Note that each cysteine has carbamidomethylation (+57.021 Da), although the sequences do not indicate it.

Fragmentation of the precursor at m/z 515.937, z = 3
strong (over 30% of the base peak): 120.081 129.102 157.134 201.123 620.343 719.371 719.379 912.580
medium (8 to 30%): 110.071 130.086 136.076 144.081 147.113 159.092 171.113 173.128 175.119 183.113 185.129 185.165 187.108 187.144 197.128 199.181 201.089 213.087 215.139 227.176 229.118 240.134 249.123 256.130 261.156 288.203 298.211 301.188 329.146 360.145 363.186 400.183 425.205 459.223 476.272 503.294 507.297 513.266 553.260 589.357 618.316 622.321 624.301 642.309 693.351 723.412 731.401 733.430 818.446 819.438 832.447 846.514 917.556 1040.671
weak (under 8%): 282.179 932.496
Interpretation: ELAEQAALPDFVNK picked at isotope +1 (90%)
Modifications: none
Chemical formula: C69H109N17O23
Explained intensity: 33%
Cleavages seen: 6 of 13
Measured neutral mass: 1544.789 Da (M+1 peak)
Order not fixed by the main ion series: E1-A6, A7-L8, F11-V12
Fragment matches:
y1 147.113
y2 261.156
y4 507.297
y5 622.321
y6 719.371
b6 642.309
y1-H2O 129.102
y1-NH3 130.086
b4-H2O 425.205
b5-H2O 553.260
b6-H2O 624.301
a2 215.139
int(ALP) 282.179
int(AEQ) 329.146
int(AEQA) 400.183
int(PDFV) 459.223
immonium F 120.081

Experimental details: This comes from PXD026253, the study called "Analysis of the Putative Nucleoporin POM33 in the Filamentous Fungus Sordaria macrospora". The sample was taken from Sordaria macrospora. Recorded for this sample: material: mycelium; medium: biomalt maize medium (BMM), liquid; time: 3 days growth; extract: anti-TagRFP-T pulldown, in-gel tryptic digest. Digested with trypsin. Acquired on Q Exactive HF. Fragment m/z values are singly charged equivalents where a charge could be assigned, and as recorded otherwise.